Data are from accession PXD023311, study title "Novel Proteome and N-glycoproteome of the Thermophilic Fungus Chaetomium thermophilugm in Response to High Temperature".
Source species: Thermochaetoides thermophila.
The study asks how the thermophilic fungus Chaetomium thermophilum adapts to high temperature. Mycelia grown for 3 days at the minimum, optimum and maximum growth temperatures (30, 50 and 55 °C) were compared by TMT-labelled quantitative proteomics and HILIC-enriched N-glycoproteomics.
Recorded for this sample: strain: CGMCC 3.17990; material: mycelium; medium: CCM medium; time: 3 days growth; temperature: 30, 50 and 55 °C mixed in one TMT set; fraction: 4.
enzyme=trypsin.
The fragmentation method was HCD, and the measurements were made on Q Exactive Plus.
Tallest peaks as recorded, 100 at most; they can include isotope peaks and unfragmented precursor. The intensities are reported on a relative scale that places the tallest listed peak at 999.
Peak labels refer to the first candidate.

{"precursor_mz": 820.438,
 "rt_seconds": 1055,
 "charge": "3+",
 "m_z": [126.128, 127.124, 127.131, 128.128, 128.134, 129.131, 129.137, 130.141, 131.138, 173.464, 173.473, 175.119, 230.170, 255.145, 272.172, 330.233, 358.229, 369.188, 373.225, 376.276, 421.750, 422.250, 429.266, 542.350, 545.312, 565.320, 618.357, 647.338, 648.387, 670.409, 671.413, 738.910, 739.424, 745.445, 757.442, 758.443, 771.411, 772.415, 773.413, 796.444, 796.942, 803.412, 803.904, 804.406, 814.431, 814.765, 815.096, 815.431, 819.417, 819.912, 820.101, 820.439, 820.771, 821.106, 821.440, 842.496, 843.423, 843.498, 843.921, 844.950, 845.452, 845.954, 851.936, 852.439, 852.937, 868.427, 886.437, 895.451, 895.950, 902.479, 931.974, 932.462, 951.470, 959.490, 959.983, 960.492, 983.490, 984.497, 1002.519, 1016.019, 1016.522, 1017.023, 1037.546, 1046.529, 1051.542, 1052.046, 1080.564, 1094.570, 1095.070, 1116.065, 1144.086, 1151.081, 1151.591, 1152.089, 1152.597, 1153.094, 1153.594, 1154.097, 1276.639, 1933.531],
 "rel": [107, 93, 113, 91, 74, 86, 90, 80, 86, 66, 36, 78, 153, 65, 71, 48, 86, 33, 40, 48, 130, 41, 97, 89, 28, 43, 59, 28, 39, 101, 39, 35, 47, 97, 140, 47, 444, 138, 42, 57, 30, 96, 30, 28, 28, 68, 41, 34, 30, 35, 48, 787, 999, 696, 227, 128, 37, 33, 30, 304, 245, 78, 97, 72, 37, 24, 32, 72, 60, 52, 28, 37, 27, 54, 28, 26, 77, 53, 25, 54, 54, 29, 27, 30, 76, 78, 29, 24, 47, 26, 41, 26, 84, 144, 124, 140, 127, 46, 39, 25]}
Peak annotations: y1 175.119; y2 272.172; y8 771.411; y9 886.437; y10 983.490; y13²⁺ 647.338; y16²⁺ 803.412; y17²⁺ 851.936; y18²⁺ 895.451; y20²⁺ 1016.019; y21²⁺ 1051.542; b1 358.229; b2 429.266; b3 542.350; b4 670.409; b5 757.442; b12²⁺ 738.910; b14²⁺ 844.950; b19²⁺ 1037.546; b20²⁺ 1094.570; y2-NH3 255.145; y3-NH3 369.188; y9-H2O 868.427; y13-NH3 1276.639; y17-NH3²⁺ 843.423; b5-H2O 739.424; a1 330.233; precursor-NH3³⁺ 814.765; precursor³⁺ 820.439; intact tag 230.170; tag reporter 126.128; tag reporter 127.124; tag reporter 127.131; tag reporter 128.128; tag reporter 128.134; tag reporter 129.131; tag reporter 129.137; tag reporter 130.141; tag reporter 131.138; b4 13C 671.413; b5 13C 758.443; y8 13C 772.415; y8 13C2 773.413; precursor-NH3³⁺ 13C 815.096; precursor-NH3³⁺ 13C2 815.431; precursor³⁺ 13C 820.771; precursor³⁺ 13C2 821.106; precursor³⁺ 13C3 821.440; y17-NH3²⁺ 13C 843.921; b14²⁺ 13C 845.452; b14²⁺ 13C2 845.954; y17²⁺ 13C 852.439; y17²⁺ 13C2 852.937; y18²⁺ 13C 895.950; y10 13C 984.497; y20²⁺ 13C 1016.522; y20²⁺ 13C2 1017.023; y21²⁺ 13C 1052.046; b20²⁺ 13C 1095.070
Sequences that fit:
1. (tmt)-QALQSPPQSPGRPN(deam)GSGLANPR (99%)
Explained intensity: 77% | Bond coverage: 13 of 21 | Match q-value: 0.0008 | Measured neutral mass: 2458.292 Da